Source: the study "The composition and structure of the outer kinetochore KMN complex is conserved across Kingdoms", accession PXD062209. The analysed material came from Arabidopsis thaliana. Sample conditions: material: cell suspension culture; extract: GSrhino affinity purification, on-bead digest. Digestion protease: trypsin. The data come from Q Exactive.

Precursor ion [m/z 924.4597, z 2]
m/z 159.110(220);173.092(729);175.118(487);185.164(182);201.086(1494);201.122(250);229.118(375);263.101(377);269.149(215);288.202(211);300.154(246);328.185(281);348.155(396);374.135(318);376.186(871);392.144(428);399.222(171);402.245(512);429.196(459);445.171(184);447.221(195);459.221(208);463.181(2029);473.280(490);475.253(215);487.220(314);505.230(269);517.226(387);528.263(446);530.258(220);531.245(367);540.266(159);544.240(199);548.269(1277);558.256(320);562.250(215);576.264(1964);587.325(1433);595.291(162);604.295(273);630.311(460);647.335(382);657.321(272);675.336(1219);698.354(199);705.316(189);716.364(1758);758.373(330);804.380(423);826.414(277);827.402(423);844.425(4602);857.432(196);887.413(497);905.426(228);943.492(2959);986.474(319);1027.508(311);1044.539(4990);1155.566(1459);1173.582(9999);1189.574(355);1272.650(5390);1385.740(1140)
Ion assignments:
175.12	y1
288.20	y2
402.25	y3
473.28	y4
587.33	y5
716.36	y6
844.43	y7
943.49	y8
1044.54	y9
1173.58	y10
1272.65	y11
1385.74	y12
201.09	b2
348.16	b3
463.18	b4
576.26	b5
675.34	b6
804.38	b7
905.43	b8
698.35	y6-H2O
826.41	y7-H2O
827.40	y7-NH3
1027.51	y9-NH3
1155.57	y10-H2O
445.17	b4-H2O
558.26	b5-H2O
657.32	b6-H2O
887.41	b8-H2O
986.47	b9-H2O
173.09	a2
548.27	a5
647.34	a6
201.12	int TV
229.12	int DL
263.10	int FD
328.19	int DLV
374.14	int EFD-H2O
376.19	int FDL
392.14	int EFD
475.25	int FDLV
505.23	int EFDL
Shortlist:
1) AEFDLVETVQENANLR | 0.99
Mods: none | Molecular formula: C79H126N22O29 | Calculated monoisotopic mass: 1846.9061 Da | Matched intensity: 89% | Bond coverage: 14 of 15 | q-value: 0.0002